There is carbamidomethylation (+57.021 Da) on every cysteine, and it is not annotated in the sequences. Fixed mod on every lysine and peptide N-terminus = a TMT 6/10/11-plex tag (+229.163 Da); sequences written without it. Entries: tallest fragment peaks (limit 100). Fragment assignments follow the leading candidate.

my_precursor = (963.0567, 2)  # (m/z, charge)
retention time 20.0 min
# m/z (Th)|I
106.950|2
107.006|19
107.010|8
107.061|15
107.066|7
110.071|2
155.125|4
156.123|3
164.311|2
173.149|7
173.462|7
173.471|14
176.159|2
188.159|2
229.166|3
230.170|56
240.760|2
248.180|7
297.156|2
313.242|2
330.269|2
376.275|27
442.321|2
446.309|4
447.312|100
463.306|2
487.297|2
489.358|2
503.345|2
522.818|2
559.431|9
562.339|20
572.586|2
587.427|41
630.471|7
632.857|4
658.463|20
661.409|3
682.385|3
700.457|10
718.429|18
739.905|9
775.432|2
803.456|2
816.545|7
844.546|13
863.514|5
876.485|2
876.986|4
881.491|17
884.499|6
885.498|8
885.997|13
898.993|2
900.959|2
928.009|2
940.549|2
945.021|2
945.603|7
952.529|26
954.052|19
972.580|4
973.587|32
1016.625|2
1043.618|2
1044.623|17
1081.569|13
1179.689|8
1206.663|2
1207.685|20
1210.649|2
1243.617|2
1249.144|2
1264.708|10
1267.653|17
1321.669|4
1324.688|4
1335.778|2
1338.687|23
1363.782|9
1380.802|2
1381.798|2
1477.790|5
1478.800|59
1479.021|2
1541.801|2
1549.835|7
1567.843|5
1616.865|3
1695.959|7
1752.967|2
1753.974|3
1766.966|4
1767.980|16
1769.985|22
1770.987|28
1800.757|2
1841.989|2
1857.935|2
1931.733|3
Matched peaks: y1 +K = 376.275 | y2 +A = 447.312 | y3 +D = 562.339 | y4 +V = 661.409 | y5 +G = 718.429 | y6 +Y = 881.491 | y7 +A = 952.529 | y8 +E = 1081.569 | y9 +W = 1267.653 | y10 +A = 1338.687 | b1 +K = 587.427 | b2 +A = 658.463 | b3 +W = 844.546 | b4 +E = 973.587 | b5 +A = 1044.623 | b5++ = 522.818 | b6 +Y = 1207.685 | b7 +G = 1264.708 | b7++ = 632.857 | b8 +V = 1363.782 | b8++ = 682.385 | b9 +D = 1478.800 | b9++ = 739.905 | b10 +A = 1549.835 | y10-NH3 = 1321.669 | a1 = 559.431 | a2 = 630.471 | a3 = 816.545 | a5 = 1016.625 | a6 = 1179.689 | a8 = 1335.778 | parent-H2O++ = 954.052 | tag ion = 230.170
Interpretation: KAWEAYGVDAK
Estimated confidence: 0.99
Theoretical neutral mass: 1924.1027 Da; Explained intensity: 65%; Bond coverage: 10 of 10; Stretches of unproven order: none

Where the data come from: Sample: Thermochaetoides thermophila. The sample: strain: CGMCC 3.17990; material: mycelium; medium: CCM medium; time: 3 days growth; temperature: 30, 50 and 55 °C mixed in one TMT set; fraction: 9. Digestion protease: trypsin. Spectra were acquired by HCD fragmentation; the instrument was Q Exactive Plus.